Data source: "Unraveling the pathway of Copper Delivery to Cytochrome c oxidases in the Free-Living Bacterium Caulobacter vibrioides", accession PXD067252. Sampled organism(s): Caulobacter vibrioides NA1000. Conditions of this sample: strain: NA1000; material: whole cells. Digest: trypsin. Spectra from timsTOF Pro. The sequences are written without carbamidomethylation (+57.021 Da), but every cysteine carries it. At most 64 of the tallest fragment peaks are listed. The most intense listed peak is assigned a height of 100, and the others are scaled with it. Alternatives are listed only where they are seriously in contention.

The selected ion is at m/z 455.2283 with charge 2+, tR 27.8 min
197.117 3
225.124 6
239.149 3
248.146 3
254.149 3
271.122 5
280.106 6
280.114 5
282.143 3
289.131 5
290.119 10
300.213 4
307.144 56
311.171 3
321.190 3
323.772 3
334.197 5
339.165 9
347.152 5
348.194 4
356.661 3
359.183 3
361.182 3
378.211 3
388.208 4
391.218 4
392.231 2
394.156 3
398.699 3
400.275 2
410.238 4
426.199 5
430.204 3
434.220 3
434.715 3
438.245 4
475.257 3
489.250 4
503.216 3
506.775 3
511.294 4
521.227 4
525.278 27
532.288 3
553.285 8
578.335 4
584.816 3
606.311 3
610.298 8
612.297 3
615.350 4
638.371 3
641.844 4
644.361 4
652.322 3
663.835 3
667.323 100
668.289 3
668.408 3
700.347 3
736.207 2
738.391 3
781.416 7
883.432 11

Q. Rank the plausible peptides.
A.
  EIGGVFCK | 98%

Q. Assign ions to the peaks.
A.
- 225.12: b2-H2O
- 282.14: b3-H2O
- 289.13: y2-H2O
- 290.12: y2-NH3
- 307.14: y2
- 339.17: b4-H2O
- 553.29: y4
- 610.30: y5
- 667.32: y6

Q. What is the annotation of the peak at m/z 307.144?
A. m/z 307.144 is y2: the last 2 residues (CK), charge 1+.

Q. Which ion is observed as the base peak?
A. The ion y6 gives the peak at m/z 667.323; it corresponds to the last 6 residues (GGVFCK), charge 1+.